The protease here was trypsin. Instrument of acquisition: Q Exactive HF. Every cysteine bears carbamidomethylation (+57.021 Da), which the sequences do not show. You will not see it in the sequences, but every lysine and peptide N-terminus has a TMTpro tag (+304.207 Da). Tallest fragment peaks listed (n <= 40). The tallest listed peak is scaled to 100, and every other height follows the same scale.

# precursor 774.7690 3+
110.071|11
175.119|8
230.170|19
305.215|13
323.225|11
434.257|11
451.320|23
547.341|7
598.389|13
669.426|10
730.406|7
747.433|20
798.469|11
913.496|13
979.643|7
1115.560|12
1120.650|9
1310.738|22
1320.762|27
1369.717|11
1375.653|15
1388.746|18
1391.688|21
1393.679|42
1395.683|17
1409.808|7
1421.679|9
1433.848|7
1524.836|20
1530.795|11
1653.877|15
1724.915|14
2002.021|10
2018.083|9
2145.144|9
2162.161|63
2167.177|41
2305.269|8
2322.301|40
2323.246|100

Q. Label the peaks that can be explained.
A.
451.320 → y1+ +K
598.389 → y2+ +F
669.426 → y3+ +A
798.469 → y4+ +E
913.496 → y5+ +D
979.643 → b3+ +KLE
1310.738 → b6+ +CGN
1409.808 → b7+ +V
1524.836 → b8+ +D
1653.877 → b9+ +E
1724.915 → b10+ +A
2322.301 → precursor+
305.215 → tag ion

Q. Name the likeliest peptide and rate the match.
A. KLECGNVDEAFK
Estimated confidence: almost certain

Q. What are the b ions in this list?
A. b3, b6, b7, b8, b9 and b10.

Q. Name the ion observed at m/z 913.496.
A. m/z 913.496, ion y5+, the last 5 residues (DEAFK), charge 1+.

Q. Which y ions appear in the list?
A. y1, y2, y3, y4 and y5.

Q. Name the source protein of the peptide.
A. Aldehyde oxidase 1 (Aox1, Q9Z0U5), residues 717 to 728.